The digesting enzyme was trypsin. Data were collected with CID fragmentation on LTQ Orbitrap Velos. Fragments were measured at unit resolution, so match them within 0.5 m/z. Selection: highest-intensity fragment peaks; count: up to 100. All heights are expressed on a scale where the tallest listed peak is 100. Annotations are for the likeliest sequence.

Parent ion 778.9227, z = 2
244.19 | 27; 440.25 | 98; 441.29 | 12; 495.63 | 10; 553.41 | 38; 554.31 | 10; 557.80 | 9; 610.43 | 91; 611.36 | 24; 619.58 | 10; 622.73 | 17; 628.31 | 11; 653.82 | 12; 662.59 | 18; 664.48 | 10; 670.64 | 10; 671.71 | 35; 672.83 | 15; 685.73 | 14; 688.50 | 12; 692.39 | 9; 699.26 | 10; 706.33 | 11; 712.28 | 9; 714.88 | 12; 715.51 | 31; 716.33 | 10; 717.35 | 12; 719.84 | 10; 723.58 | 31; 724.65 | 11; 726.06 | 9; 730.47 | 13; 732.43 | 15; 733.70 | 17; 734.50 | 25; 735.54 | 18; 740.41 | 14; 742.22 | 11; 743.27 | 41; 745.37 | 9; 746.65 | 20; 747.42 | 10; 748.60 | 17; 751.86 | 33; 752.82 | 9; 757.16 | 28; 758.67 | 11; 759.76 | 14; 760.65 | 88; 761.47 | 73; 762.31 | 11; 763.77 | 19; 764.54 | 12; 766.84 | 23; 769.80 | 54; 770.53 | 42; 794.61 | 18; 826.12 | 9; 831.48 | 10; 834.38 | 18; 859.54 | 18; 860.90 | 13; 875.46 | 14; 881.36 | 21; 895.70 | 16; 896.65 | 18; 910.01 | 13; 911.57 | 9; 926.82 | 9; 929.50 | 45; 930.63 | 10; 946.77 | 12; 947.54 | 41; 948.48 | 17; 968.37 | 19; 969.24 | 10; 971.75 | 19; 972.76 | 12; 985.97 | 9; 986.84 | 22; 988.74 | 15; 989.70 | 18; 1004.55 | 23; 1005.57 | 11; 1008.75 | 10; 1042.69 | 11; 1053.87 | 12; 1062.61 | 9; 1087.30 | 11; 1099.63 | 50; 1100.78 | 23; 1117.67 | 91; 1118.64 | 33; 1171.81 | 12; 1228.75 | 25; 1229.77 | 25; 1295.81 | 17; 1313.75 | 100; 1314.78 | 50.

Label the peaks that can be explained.
y2 +PK 244.19; y4 +PV 440.25; y5 +L 553.41; y6 +G 610.43; y7 +I 723.58; y8 +A 794.61; y9 +T 895.70; y10 +M[Oxidation] 1042.69; y11 +E 1171.81; y12 +G 1228.75; y13^2 +L 671.71; b9 834.38; b10 +I 947.54; b11 +G 1004.55; b12 +L 1117.67; b14 +PV 1313.75; b8-H2O 745.37; b10-H2O 929.50; b12-H2O 1099.63; b14-H2O 1295.81; parent-H2O^2 769.80; y4 M+1 441.29; y5 M+1 554.31; y6 M+1 611.36; y7 M+1 724.65; b10-H2O M+1 930.63; b10 M+1 948.48; b11 M+1 1005.57; b12-H2O M+1 1100.78; b12 M+1 1118.64; b14 M+1 1314.78

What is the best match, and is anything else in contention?
GASLGEM[Oxidation]TAIGLPVPK
Assignment confidence: very strong, 99%

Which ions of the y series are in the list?
y2, y4, y5, y6, y7, y8, y9, y10, y11, y12 and y13.

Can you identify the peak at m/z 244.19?
What appears at m/z 244.19 is y2, namely the last 2 residues (PK), charge 1+.

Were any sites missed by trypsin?
Zero.

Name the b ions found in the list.
b9, b10, b11, b12 and b14.